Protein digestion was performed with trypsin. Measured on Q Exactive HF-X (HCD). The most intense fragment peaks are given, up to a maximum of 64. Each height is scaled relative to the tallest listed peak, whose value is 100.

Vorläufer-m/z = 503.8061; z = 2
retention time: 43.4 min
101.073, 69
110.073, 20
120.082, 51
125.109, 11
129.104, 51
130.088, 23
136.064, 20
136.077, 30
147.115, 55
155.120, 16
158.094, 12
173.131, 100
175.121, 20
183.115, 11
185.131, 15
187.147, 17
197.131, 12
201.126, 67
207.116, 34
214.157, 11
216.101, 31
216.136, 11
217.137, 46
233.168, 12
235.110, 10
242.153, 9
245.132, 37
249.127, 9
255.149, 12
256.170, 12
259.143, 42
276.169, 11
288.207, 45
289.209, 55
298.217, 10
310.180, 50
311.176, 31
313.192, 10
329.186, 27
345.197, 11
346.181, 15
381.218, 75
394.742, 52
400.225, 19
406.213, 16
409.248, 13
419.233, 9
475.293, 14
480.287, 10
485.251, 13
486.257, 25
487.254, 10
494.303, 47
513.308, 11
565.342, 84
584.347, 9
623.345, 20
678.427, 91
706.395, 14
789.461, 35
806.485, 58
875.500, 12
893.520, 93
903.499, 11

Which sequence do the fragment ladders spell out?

The precursor ion (m/z 503.8061, charge 2+) has a neutral mass of 1005.598 Da.

y ions read from the C-terminal end; the starting point is water plus a proton (19.018):
y1 147.115: +128.097 = K
y2 310.180: +163.065 = Y
y3 381.218: +71.038 = A
y4 494.303: +113.085 = L/I
y5 565.342: +71.039 = A
y6 678.427: +113.085 = L/I
y7 806.485: +128.058 = Q
y8 893.520: +87.035 = S
Mass difference, last y ion to MH+: 113.08 = L/I

In the b series, reading runs from the N-terminus and begins at a proton (1.007):
b2 201.126: +200.119 = a gap that may be L/I + S, or T + V (this step gives no order)
b3 329.186: +128.060 = Q
b5 513.308: +184.122 = a gap that may be A + L/I (this step gives no order)

The matched peptide is LSQLAIAYK, calculated mass 1005.586 Da. Caveat: nothing in these steps tells L from I.

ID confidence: 99%
Interpreted peaks: imm Q 101.073 | y1-H2O 129.104 | y1-NH3 130.088 | imm Y 136.077 | y1 147.115 | a2 173.131 | b2-H2O 183.115 | internal LA 185.131 | b2 201.126 | internal AY-CO 207.116 | internal QL-CO 214.157 | internal SQ 216.101 | internal AY 235.110 | internal QL 242.153 | internal AIA 256.170 | internal LAI 298.217 | y2 310.180 | b3-H2O 311.176 | internal QLA 313.192 | b3 329.186 | y3 381.218 | internal SQLA 400.225 | internal AIAY 419.233 | y4 494.303 | b5 513.308 | y5 565.342 | y6 678.427 | y7-NH3 789.461 | y7 806.485 | y8 893.520